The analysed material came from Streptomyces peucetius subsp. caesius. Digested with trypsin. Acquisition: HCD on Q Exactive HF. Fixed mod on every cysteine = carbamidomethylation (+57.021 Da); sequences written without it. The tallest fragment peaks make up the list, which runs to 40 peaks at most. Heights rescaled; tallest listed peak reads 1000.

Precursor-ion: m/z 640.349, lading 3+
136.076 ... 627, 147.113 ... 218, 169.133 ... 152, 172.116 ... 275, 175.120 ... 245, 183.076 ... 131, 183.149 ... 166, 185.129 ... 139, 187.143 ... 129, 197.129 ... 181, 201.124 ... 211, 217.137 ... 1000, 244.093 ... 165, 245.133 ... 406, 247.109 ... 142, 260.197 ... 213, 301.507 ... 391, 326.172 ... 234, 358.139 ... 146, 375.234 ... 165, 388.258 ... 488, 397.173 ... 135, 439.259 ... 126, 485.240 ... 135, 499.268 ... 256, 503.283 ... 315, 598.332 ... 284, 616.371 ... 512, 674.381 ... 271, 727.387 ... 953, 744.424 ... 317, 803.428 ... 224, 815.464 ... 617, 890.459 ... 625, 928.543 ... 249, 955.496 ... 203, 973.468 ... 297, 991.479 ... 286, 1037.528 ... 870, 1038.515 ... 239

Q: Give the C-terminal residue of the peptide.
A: Lysine, K.

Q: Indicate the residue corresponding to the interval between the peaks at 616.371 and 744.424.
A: Subtraction gives 128.053, which matches the residue mass of glutamine (Q) (128.059).

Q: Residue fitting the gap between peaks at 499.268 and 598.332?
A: The separation is 99.064, consistent with valine (V) at residue mass 99.068.

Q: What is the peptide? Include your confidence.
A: KAGNQVEYTLAQLDGALK 99%

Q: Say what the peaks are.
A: 136.076 imm. Y; 147.113 y1; 185.129 internal-LA; 244.093 internal-DGA; 260.197 y2; 388.258 y4; 499.268 b5; 503.283 y5; 598.332 b6; 616.371 y6; 727.387 b7; 744.424 y7; 815.464 y8; 928.543 y9; 973.468 b9-H2O; 991.479 b9

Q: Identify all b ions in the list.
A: b5, b6, b7 and b9.

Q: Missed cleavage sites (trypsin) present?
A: n = 1; after K1.